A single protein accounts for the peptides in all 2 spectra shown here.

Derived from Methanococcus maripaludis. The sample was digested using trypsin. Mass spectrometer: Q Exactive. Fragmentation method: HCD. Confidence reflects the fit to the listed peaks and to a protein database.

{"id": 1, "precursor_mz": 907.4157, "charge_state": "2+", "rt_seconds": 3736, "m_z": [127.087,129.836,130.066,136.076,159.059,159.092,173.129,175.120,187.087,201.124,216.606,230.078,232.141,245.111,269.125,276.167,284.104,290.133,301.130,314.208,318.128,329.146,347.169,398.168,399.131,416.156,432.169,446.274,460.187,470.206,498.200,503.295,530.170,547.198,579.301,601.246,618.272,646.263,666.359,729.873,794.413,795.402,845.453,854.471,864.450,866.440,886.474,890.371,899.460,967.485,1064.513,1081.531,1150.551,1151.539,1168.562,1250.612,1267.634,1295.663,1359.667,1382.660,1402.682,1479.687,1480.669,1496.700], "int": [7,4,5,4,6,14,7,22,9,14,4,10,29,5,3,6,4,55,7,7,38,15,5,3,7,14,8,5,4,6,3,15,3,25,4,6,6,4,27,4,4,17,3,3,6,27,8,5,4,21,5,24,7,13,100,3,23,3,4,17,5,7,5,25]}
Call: MWNDVSNTAEYGGLTR (prob. 99%)
Peak assignments:
- y11, 1168.56
- a2, 290.13
- b2, 318.13
- y6, 666.36
- y8, 866.44
- y14, 1496.70
- b4, 547.20
- y10, 1081.53
- y12, 1267.63
- y1, 175.12
- y9, 967.49
- y7, 795.40
- y13, 1382.66
- y5, 503.30
- internal NDV, 329.15
- immonium W, 159.09
- internal WND, 416.16
- y11-NH3, 1151.54
- internal ND, 230.08
- b3, 432.17
- y11-H2O, 1150.55
- internal WN, 301.13
- y14-NH3, 1479.69
- y2, 276.17
- a5, 618.27
- y4, 446.27
- y10-NH3, 1064.51
- b5, 646.26
- immonium Y, 136.08
- b4-NH3, 530.17
- y12-NH3, 1250.61

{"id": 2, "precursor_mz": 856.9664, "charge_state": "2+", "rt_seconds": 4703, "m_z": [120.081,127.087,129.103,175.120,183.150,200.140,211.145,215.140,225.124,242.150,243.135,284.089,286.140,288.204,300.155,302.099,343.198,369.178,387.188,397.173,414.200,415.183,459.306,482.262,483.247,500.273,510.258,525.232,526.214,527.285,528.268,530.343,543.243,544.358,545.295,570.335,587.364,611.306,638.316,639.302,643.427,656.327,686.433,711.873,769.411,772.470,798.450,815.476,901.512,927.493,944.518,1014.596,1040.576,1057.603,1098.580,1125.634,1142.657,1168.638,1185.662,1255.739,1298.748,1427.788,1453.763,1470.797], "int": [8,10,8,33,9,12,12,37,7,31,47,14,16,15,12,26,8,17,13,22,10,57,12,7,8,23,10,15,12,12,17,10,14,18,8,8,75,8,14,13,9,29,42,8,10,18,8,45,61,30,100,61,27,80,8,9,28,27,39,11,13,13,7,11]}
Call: LEGDLQIEEVGAK[Carbamyl]LR (prob. 90%)
Peak assignments:
- y8, 944.52
- y9, 1057.60
- y5, 587.36
- b4, 415.18
- b2, 243.14
- y7, 815.48
- y6, 686.43
- y10, 1185.66
- a2, 215.14
- y1, 175.12
- internal LQ, 242.15
- y8-NH3, 927.49
- b6, 656.33
- y10-NH3, 1168.64
- y9-NH3, 1040.58
- internal EGD, 302.10
- a5, 500.27
- b4-H2O, 397.17
- b5, 528.27
- internal GDL, 286.14
- y2, 288.20
- b6-H2O, 638.32
- internal EGD-H2O, 284.09
- b6-NH3, 639.30
- y11, 1298.75
- a4, 387.19
- y3, 459.31
- b3, 300.16
- y13, 1470.80
- y4, 530.34
- internal GDLQ, 414.20
- b5-H2O, 510.26
- b7, 769.41
- y7-NH3, 798.45
- y5-NH3, 570.34
- y13-NH3, 1453.76
- b2-H2O, 225.12

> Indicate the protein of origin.
Ketol-acid reductoisomerase (NADP(+)) (ilvC, Q6LZH4).

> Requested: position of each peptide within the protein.
MWNDVSNTAEYGGLTR (246-261), LEGDLQIEEVGAKLR (307-321).

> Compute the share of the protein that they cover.
9% of the sequence (31 out of 330 residues).